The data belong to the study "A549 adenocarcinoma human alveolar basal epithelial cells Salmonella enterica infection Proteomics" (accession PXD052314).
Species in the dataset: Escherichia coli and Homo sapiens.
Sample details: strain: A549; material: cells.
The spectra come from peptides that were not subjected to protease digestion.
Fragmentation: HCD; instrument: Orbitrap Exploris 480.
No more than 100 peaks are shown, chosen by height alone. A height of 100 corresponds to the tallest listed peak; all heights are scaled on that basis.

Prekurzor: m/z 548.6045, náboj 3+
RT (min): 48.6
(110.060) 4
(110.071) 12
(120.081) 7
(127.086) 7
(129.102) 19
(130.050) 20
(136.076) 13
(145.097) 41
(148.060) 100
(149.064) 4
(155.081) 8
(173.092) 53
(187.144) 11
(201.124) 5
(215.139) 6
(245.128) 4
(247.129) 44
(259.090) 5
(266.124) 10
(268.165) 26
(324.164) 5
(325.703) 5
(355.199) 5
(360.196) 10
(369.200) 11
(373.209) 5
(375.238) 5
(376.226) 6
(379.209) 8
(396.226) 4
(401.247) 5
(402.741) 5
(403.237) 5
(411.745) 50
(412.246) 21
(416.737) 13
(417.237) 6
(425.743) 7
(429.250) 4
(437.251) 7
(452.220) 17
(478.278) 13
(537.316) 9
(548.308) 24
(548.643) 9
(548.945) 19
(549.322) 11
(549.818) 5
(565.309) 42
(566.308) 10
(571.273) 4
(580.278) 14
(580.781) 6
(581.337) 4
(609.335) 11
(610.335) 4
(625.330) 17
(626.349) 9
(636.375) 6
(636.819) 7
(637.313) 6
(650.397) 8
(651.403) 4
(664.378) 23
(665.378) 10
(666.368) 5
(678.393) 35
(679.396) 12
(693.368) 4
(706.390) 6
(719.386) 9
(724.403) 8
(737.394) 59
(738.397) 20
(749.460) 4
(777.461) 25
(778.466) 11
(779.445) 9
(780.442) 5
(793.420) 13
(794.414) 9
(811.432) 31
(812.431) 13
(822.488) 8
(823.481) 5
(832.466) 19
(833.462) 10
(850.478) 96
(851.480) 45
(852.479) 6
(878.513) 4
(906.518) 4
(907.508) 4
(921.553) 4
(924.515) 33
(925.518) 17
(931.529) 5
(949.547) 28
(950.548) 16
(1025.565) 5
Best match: EELLGDGHSYSPRAI
Probability: 0.90
Close rivals: none found
PTMs: none
Chemical formula: C71H110N20O25
Intensity explained: 6%
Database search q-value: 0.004
Organism: Homo sapiens
Marked peaks:
110.071 → imm H
136.076 → imm Y
259.090 → b2
571.273 → y11-H2O++
580.278 → y11++
580.781 → y11++ 13C
636.819 → y12++
693.368 → y13++
706.390 → y6
793.420 → y7